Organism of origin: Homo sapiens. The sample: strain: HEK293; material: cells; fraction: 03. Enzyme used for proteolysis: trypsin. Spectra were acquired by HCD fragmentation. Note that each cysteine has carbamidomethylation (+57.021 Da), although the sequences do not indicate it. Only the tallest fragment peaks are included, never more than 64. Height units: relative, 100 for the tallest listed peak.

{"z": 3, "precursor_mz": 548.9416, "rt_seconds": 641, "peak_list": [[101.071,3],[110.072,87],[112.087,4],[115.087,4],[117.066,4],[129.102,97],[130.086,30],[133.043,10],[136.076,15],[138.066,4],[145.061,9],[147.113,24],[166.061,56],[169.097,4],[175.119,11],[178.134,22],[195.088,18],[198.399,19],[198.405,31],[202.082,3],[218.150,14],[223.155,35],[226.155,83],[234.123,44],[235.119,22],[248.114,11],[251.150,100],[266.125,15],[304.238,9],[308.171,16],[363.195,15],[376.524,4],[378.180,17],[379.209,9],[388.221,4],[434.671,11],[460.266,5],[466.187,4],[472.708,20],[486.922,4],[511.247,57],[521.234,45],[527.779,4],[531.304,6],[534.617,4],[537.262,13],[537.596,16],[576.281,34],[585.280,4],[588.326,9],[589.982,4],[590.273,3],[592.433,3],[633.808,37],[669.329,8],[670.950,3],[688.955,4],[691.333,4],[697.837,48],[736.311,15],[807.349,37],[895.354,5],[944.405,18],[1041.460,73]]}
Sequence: LHGAPKPHACPTCAK (near certain, 99%)
Precursor mass error: +0.3 ppm; Bonds covered: 13 of 14; From protein: Zinc finger and BTB domain-containing protein 48 (ZBTB48, P10074); Residues: 400-414; Organism: Homo sapiens; Neutral mass: 1643.803 Da
Identified fragments: {"b2": 251.150, "y1-H2O": 129.102, "imm(H)": 110.072, "int(PK)": 226.155, "y9": 1041.460, "y14^3": 511.247, "y13^2": 697.837, "y9^2": 521.234, "y11^2": 633.808, "y7": 807.349, "a2": 223.155, "y5": 576.281, "y1-NH3": 130.086, "y1": 147.113, "int(PH)": 235.119, "y8^2": 472.708, "int(HG)": 195.088, "y8": 944.405, "y3": 378.180, "b3": 308.171, "int(HGA)": 266.125, "y6": 736.311, "y2": 218.150, "imm(C(cam))": 133.043, "b4": 379.209, "y12^2": 669.329, "int(PKPHA)": 531.304, "int(PKPH)": 460.266, "int(PKPHAC)": 691.333, "int(AP)": 169.097, "y10^2": 585.280, "int(PHAC)": 466.187}